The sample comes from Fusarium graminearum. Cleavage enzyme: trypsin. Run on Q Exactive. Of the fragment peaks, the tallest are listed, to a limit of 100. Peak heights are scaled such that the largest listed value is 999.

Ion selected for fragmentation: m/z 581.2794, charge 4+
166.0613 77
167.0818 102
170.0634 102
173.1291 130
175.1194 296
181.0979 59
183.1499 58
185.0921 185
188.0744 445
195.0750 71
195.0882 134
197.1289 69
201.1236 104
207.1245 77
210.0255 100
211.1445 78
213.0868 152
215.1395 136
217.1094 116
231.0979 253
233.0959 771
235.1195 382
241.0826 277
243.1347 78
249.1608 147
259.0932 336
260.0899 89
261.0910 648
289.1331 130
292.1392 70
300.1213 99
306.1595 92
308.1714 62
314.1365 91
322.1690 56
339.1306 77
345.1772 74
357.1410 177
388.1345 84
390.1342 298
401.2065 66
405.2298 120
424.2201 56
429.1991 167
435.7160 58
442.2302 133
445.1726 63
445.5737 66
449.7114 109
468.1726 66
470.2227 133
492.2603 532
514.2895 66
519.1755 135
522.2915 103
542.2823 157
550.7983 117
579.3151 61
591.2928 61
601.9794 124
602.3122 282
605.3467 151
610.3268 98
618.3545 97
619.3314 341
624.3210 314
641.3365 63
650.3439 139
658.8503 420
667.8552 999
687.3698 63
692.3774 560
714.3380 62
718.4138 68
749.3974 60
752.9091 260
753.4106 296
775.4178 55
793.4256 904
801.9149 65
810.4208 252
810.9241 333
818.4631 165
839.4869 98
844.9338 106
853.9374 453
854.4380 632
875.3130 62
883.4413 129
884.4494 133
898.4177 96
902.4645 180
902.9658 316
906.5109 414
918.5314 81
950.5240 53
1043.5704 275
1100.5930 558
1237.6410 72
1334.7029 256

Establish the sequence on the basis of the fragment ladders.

The neutral mass calculated from the precursor m/z 581.2794 and charge 4+ is 2321.088 Da.

y-ion series, C-terminus onward, starting at 19.018 (water plus a proton):
y1 175.1194: +156.1016 = R
y2 306.1595: +131.0401 = M
y3 405.2298: +99.0703 = V
y4 492.2603: +87.0305 = S
y5 605.3467: +113.0864 = L/I
y6 692.3774: +87.0307 = S
y7 793.4256: +101.0482 = T
y8 906.5109: +113.0853 = L/I
y9 1043.5704: +137.0595 = H
y10 1100.5930: +57.0226 = G
y11 1237.6410: +137.0480 = H
y12 1334.7029: +97.0619 = P
End of the y ladder to MH+: 987.39 = a gap of unknown composition

Starting from a proton (1.007), the b series reads from the N-terminus:
b2 261.0910: +260.0837 = tentatively E + M, order unknown
b3 390.1342: +129.0432 = E
b4 519.1755: +129.0413 = E
b ion 875.3130: +356.1375 = a gap of unknown composition

Given the precursor mass, the b ion at 875.3130 and the y ion at 1334.7029 break bonds that are 113.09 apart: L/I

So far the sequence reads [260.0837]EE[356.1375]LPHGHLTSLSVMR, with masses in place of the unread parts. Any L could be I.

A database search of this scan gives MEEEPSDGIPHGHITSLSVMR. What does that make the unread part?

260.0837 Da is ME, whose residues add up to 260.083.
356.1375 Da is PSDG, whose residues add up to 356.133.
Calculated mass 2321.078 Da; observed 2321.088 Da.

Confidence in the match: 0.99
Explained peaks:
* 167.0818 = int. PS-H2O
* 173.1291 = int. SL-CO
* 175.1194 = y1+
* 183.1499 = int. IP-CO
* 185.0921 = int. PS
* 195.0882 = int. HG
* 197.1289 = int. IT-H2O
* 201.1236 = int. SL
* 207.1245 = int. PH-CO
* 211.1445 = int. IP
* 215.1395 = int. IT
* 231.0979 = int. EE-CO
* 233.0959 = a2+
* 235.1195 = int. PH
* 241.0826 = int. EE-H2O
* 259.0932 = int. EE
* 260.0899 = int. SDG
* 261.0910 = b2+
* 289.1331 = y2-NH3+
* 292.1392 = int. PHG
* 300.1213 = int. PSD
* 306.1595 = y2+
* 308.1714 = int. GHI
* 314.1365 = int. EPS
* 357.1410 = int. PSDG
* 388.1345 = int. EEE
* 390.1342 = b3+
* 405.2298 = y3+
* 429.1991 = int. PHGH
* 445.5737 = y12+++
* 470.2227 = int. PSDGI
* 492.2603 = y4+
* 519.1755 = b4+
* 522.2915 = y9++
* 542.2823 = y10-NH3++
* 550.7983 = y10++
* 601.9794 = y17+++
* 605.3467 = y5+
* 610.3268 = y11-H2O++
* 619.3314 = y11++
* 658.8503 = y12-H2O++
* 667.8552 = y12++
* 692.3774 = y6+
* 752.9091 = y14++
* 753.4106 = y14++ iso1
* 775.4178 = y7-H2O+
* 793.4256 = y7+
* 801.9149 = y15-NH3++
* 810.4208 = y15++
* 810.9241 = y15++ iso1
* 844.9338 = y16-H2O++
* 853.9374 = y16++
* 854.4380 = y16++ iso1
* 875.3130 = b8+
* 902.4645 = y17++
* 902.9658 = y17++ iso1
* 906.5109 = y8+
* 1043.5704 = y9+
* 1100.5930 = y10+
* 1237.6410 = y11+
* 1334.7029 = y12+